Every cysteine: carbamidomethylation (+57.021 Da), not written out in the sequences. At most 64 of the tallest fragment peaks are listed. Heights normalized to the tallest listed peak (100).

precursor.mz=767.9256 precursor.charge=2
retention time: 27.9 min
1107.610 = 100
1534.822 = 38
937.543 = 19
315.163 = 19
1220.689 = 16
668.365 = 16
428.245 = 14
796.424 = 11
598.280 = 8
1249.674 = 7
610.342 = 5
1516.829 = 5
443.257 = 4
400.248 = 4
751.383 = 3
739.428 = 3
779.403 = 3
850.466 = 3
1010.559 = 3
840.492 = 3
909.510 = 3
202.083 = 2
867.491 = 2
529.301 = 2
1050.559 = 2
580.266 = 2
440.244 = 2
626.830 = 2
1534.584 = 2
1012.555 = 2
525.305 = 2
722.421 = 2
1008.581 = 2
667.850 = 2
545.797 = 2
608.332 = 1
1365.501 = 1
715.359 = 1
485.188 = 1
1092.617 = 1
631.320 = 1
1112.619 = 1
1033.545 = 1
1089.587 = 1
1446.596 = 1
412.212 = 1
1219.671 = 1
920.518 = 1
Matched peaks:
443.26: y5
668.37: y7
796.42: y8
909.51: y9
1010.56: y10
1107.61: y11
1220.69: y12
202.08: b2
315.16: b3
428.25: b4
525.31: b5
739.43: b7
867.49: b8
1092.62: b10
779.40: y8-NH3
1089.59: y11-H2O
545.80: y11-NH3 2+
608.33: b6-H2O
850.47: b8-NH3
440.24: internal PTIQ
Interpretation: SNLLPTIQPQPAGAK
Confidence: very strong
Modifications: none | Molecular formula: C68H115N19O21 | Share of listed intensity explained: 63% | Protein match: Uncharacterized protein (PDIGIT_LOCUS217, A0A9W4XNX6) | Protein positions: 185-199 | Organism: Periconia digitata | Neutral mass: 1533.837 Da | Stretches of unproven order: S1-N2, P9-Q10, P11-K15

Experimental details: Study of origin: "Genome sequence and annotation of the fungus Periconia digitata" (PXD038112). The sample derives from Periconia digitata. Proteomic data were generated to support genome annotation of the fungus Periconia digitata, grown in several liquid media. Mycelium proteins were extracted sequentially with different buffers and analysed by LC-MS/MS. The sample: strain: Y3 (CNCM I-4278); material: mycelium. The peptides come from proteins digested with trypsin. Recorded on timsTOF Pro.